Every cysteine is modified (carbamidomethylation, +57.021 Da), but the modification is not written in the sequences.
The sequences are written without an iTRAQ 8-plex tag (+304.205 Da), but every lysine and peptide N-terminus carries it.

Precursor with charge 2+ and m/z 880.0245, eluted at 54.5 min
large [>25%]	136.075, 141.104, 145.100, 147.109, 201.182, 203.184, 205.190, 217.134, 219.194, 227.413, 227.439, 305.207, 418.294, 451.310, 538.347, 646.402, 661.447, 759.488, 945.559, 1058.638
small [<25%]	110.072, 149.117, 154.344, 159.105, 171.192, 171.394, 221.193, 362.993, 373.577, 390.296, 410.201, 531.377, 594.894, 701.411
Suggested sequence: LLDIEGLYSK (0.99)
Matched intensity: 40% | Bond coverage: 8 of 9 | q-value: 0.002 | Neutral mass: 1758.034 Da | Residues whose order the peaks leave open: E5-G6
Interpreted peaks:
  136.075 Y immonium
  390.296 a1+
  418.294 b1+
  451.310 y1+
  531.377 b2+
  538.347 y2+
  646.402 b3+
  701.411 y3+
  759.488 b4+
  945.559 b6+
  1058.638 b7+

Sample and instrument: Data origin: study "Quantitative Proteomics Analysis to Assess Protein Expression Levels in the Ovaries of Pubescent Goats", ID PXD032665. Source species: Capra hircus. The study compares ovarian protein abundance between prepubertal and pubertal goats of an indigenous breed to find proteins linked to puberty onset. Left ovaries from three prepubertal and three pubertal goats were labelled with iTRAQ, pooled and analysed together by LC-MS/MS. Sample details: strain: Anhui white goat; material: ovary; itraq mix: prepubertal and pubertal ovaries. The digestion used trypsin. Instrument = Q Exactive HF.